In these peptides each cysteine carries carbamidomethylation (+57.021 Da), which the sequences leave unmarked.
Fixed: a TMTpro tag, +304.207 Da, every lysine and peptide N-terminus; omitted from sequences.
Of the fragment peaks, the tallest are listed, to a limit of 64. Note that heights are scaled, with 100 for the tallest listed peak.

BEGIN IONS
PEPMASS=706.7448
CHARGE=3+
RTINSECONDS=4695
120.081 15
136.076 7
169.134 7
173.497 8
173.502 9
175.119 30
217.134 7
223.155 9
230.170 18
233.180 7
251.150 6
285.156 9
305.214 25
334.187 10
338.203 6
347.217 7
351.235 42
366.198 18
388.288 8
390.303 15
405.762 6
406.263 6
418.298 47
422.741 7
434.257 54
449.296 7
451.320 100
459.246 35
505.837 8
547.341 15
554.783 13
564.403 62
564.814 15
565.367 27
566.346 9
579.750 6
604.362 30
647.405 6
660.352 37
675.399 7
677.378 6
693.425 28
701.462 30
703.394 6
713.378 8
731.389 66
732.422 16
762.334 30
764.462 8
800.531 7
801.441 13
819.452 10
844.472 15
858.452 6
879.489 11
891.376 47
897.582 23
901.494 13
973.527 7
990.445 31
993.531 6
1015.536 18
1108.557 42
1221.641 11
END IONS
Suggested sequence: LFQADNDLPVHLK
Confidence in the match: 0.99
Molecular formula: C85[13C]14H158N20[15N]4O26; Theoretical neutral mass: 2117.2130 Da; Cleavages seen: 12 of 12; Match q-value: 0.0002; Order taken from the database: none
Peak assignments:
y1 451.320
y2 564.403
y3 701.462
y3++ 351.235
y4 800.531
y5 897.582
y5++ 449.296
y6++ 505.837
b1 418.298
b2 565.367
b3 693.425
b4 764.462
b5 879.489
b6 993.531
b7 1108.557
b8 1221.641
a1 390.303
internal HL-CO 223.155
internal HL 251.150
internal PVH 334.187
Imm-F 120.081
whole tag 305.214

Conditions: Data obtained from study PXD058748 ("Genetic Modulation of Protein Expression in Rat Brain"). Sample source (organism): Rattus norvegicus. Sample details: material: whole brain. Digestion was done with trypsin. MS2 spectra: HCD, acquired on Orbitrap Fusion.